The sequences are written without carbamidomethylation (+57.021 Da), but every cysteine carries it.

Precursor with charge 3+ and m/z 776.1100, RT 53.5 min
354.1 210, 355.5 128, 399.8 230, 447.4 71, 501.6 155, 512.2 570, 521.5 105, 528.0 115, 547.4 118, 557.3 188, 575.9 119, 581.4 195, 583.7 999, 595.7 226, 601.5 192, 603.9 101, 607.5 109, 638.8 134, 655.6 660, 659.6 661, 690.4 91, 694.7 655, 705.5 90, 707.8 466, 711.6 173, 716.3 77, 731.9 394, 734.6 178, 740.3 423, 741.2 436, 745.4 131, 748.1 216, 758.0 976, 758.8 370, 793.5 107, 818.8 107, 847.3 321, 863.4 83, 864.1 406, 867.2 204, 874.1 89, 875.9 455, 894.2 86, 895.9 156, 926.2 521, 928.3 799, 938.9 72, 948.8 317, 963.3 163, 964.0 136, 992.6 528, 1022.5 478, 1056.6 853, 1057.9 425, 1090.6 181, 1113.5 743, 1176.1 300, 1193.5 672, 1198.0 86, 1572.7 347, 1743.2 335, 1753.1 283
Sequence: TLPYPGFATDLQQPLTPLLLK
Certainty: firm
Alternative assignments: none in contention
Mods: none | Elemental formula: C111H176N24O30 | Calculated monoisotopic mass: 2325.2984 Da | Cleavages seen: 8 of 20 | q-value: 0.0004
Explained peaks:
354.1 210 <none>, 355.5 128 <none>, 399.8 230 <none>, 447.4 71 <a4>, 501.6 155 <none>, 512.2 570 <y9²⁺>, 521.5 105 <none>, 528.0 115 <none>, 547.4 118 <none>, 557.3 188 <none>, 575.9 119 <y10²⁺>, 581.4 195 <none>, 583.7 999 <y5>, 595.7 226 <none>, 601.5 192 <a6>, 603.9 101 <none>, 607.5 109 <none>, 638.8 134 <none>, 655.6 660 <none>, 659.6 661 <none>, 690.4 91 <y12²⁺>, 694.7 655 <none>, 705.5 90 <none>, 707.8 466 <none>, 711.6 173 <none>, 716.3 77 <none>, 731.9 394 <none>, 734.6 178 <none>, 740.3 423 <y13²⁺>, 741.2 436 <none>, 745.4 131 <none>, 748.1 216 <none>, 758.0 976 <none>, 758.8 370 <none>, 793.5 107 <none>, 818.8 107 <none>, 847.3 321 <b8>, 863.4 83 <none>, 864.1 406 <none>, 867.2 204 <none>, 874.1 89 <none>, 875.9 455 <none>, 894.2 86 <none>, 895.9 156 <none>, 926.2 521 <none>, 928.3 799 <none>, 938.9 72 <none>, 948.8 317 <none>, 963.3 163 <none>, 964.0 136 <none>, 992.6 528 <none>, 1022.5 478 <y9>, 1056.6 853 <y19²⁺>, 1057.9 425 <none>, 1090.6 181 <b20²⁺>, 1113.5 743 <y20²⁺>, 1176.1 300 <none>, 1193.5 672 <none>, 1198.0 86 <none>, 1572.7 347 <none>, 1743.2 335 <none>, 1753.1 283 <none>

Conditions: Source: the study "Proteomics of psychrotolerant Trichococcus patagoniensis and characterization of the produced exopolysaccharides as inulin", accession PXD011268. The sample was sourced from Trichococcus patagoniensis. Sample conditions: strain: DSM 18806T; material: cells; treatment: growth at 30 °C; extract: French press lysate, in-gel tryptic digest; fraction: gel slice c. The proteins had been digested by trypsin. The measurements used LTQ Orbitrap as the mass spectrometer and CID for fragmentation. Fragment masses are of low resolution, good to about 0.5 m/z.